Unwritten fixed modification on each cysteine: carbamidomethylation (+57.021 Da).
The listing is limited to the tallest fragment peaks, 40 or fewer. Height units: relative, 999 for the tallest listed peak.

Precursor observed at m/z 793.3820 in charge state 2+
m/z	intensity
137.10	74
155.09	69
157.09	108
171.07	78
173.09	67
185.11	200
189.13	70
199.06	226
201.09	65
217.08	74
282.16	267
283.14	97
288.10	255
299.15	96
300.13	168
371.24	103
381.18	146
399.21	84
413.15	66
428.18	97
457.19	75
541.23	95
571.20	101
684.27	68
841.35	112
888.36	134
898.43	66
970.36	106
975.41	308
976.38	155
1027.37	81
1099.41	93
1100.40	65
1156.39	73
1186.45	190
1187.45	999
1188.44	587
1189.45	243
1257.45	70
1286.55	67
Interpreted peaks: y1 +R[+10.0083] at 185.11; y5 at 571.20; y8 +PGY at 888.36; y9 +S at 975.41; y11 +PD at 1187.45; y12 +V at 1286.55; b2 +TP at 199.06; b3 +T at 300.13; b4 +V at 399.21; b3-H2O at 282.16; b4-H2O at 381.18; a2 at 171.07; a4 at 371.24; y9 isotope at 976.38; y11 isotope at 1188.44
Peptide call: TPTVPDSPGYMGPTR[+10.0083]
Confidence in the match: 0.99
Molecular formula: C62[13C]6H106N14[15N]4O23S | Calculated monoisotopic mass: 1584.7482 Da | Precursor mass error: +0.8 ppm | Protein: Protein MTSS 2 (MTSS2, Q765P7) | Location: 595-609 | Organism: Homo sapiens | Measured neutral mass: 1584.749 Da

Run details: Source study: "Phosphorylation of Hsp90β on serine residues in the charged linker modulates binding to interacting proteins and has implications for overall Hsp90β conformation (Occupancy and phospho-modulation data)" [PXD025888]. Sample from Homo sapiens. The instrument was Orbitrap Fusion. MS2 resolution: low (0.5 m/z tolerance).